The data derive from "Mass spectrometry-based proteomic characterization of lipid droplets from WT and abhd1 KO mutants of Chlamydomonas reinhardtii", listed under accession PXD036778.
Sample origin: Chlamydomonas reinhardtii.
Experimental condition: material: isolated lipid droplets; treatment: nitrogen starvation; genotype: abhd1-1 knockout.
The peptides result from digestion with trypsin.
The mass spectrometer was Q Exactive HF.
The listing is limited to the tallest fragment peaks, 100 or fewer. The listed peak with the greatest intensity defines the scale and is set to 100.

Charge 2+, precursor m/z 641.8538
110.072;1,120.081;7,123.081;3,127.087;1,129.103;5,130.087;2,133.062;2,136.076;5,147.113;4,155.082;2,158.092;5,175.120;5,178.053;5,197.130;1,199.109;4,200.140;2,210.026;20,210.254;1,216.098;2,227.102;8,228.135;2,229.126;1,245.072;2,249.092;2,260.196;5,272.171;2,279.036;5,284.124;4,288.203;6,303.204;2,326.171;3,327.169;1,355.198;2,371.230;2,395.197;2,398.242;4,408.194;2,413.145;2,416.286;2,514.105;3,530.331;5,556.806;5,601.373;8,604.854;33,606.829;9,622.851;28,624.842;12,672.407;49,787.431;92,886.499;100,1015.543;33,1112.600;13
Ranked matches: {"LGPEVDAALELR": "99%"}
Modifications: none | Source protein: C3H1-type domain-containing protein (CHLRE_03g145407v5, A0A2K3DVB8) | Protein positions: 749-760 | Protein's organism: Chlamydomonas reinhardtii | Neutral mass: 1281.693 Da | Stretches of unproven order: L1-G2, L9-E10
Explained peaks: [(886.499, "y8"), (787.431, "y7"), (672.407, "y6"), (1015.543, "y9"), (1112.600, "y10"), (227.102, "int PE"), (601.373, "y5"), (288.203, "y2"), (175.120, "y1"), (556.806, "y10^2+"), (158.092, "y1-NH3"), (530.331, "y4"), (199.109, "int PE-CO"), (284.124, "int GPE"), (326.171, "int PEV"), (155.082, "int GP"), (127.087, "int GP-CO")]